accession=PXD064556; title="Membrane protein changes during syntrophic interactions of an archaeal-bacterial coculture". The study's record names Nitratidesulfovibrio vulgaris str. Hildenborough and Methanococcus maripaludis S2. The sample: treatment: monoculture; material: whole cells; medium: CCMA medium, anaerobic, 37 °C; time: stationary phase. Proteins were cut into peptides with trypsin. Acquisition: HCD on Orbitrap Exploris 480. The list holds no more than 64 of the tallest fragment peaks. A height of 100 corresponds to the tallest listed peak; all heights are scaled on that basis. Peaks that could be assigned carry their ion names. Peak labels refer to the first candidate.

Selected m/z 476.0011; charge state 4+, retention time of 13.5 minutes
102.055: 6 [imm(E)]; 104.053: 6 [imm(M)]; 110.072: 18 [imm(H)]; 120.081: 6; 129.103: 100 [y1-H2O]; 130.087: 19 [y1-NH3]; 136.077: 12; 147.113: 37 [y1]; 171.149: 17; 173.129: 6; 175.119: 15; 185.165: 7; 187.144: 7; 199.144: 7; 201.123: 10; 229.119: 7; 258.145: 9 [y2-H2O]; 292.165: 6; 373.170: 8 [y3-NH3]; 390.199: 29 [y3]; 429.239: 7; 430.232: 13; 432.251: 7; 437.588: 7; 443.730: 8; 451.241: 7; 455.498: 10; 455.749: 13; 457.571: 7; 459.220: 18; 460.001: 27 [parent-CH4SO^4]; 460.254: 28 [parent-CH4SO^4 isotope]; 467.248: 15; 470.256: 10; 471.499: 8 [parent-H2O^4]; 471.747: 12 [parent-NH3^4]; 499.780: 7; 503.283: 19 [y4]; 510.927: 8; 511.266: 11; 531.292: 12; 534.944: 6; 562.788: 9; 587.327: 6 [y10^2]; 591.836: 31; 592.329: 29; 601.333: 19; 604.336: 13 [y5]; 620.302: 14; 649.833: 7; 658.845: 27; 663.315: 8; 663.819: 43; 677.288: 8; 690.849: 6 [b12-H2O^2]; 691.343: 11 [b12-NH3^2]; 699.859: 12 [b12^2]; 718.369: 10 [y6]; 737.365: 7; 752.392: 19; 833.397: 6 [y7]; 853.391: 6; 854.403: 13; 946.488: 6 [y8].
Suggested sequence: HM(+15.99)KSDIVKLDNTINEK
Confidence in the match: secure, 99%
Formula: C80H137N23O28S; Calculated mass: 1899.9724 Da; Matched intensity: 44%; Protein: Large ribosomal subunit protein eL31 (rpl31e, Q6M155); Protein positions: 38-53; Stretches of unproven order: H1-I6, V7-K8, N14-E15